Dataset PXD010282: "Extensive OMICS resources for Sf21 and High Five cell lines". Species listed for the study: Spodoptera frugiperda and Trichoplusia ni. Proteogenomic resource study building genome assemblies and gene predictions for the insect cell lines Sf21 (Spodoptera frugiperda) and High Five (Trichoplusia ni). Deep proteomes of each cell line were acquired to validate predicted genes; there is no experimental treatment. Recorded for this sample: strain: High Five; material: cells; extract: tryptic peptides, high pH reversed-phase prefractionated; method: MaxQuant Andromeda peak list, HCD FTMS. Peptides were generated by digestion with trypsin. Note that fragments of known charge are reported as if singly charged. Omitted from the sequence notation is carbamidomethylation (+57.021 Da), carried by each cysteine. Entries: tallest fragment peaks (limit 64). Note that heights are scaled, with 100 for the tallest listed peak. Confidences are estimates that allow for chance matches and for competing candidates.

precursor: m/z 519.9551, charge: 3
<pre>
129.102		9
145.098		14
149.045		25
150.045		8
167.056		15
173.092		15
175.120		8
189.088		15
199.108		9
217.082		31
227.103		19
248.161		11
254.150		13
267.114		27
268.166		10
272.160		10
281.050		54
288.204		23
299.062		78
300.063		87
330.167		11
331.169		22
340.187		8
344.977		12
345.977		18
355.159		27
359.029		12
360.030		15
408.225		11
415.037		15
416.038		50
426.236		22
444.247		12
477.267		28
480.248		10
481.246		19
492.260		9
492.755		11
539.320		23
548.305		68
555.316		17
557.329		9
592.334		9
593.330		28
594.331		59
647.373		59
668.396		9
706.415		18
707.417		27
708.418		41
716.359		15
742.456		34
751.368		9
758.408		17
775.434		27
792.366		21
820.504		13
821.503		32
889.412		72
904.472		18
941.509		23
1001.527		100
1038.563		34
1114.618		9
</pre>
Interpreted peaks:
y9	1001.527
y5	548.305
y6	647.373
y11++	593.330
y4	477.267
y7	775.434
internal PEQ	355.159
b6-H2O	539.320
b5-H2O	426.236
y8	904.472
y7-NH3	758.408
b2	173.092
a2	145.098
internal ISA-H2O	254.150
b5	444.247
y9-NH3++	492.755
y2	248.161
internal ISA	272.160
b3-H2O	268.166
y10	1114.618
y9-H2O++	492.260
y1-H2O	129.102
b6	557.329
internal LPE	340.187
Call: ATISALPEQVATQTK [very strong, 99%]
PTMs: none
Mass error: +1.6 ppm
Backbone bonds with an ion: 10 of 14
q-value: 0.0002
Order taken from the database: A1-T2, I3-S4, T12-Q13, T14-K15